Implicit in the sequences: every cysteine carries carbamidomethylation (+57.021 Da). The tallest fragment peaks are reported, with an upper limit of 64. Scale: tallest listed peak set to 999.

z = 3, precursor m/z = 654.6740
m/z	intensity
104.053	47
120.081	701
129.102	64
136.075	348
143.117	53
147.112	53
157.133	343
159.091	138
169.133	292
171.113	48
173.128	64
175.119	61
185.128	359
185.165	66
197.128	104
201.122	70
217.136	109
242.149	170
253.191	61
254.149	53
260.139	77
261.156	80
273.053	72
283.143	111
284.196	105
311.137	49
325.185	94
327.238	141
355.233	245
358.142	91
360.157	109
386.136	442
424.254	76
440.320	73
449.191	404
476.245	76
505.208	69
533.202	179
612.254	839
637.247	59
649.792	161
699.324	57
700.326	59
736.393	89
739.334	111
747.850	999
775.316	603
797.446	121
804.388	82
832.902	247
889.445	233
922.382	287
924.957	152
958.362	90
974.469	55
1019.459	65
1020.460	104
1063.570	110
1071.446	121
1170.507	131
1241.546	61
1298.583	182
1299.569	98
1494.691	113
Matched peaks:
147.112	y1 +K
261.156	y3 +GG
476.245	y5 +NT
958.362	y9
1071.446	y10 +I
1170.507	y11 +V
1241.546	y12 +A
1298.583	y13 +G
649.792	y13^2
699.324	y14^2 +V
1494.691	y15 +P
747.850	y15^2
804.388	y16^2 +L
832.902	y17^2 +G
889.445	y18^2 +L
924.957	y19^2 +A
185.128	b2 +IA
355.233	b4 +LG
129.102	y1-18
739.334	y15-17^2
157.133	a2
327.238	a4
242.149	internal-ALG
254.149	internal-PVG
284.196	internal-LGL
325.185	internal-PVGA
424.254	internal-PVGAV
Peptide: IALGLPVGAVINCADNTGGK with a sodium ion in place of a proton (+21.982 Da) (unlocalised), 90%
Protein match: Large ribosomal subunit protein uL14 (LOC116295442, A0A6P8HUQ6); Neutral mass: 1961.000 Da

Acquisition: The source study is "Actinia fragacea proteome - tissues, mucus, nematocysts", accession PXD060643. Taxonomy: Actinia fragacea. Sample conditions: material: nematocysts; extract: SDT buffer protein extract, trypsin digest. Digest: trypsin. The experiment used Q Exactive HF as its mass spectrometer.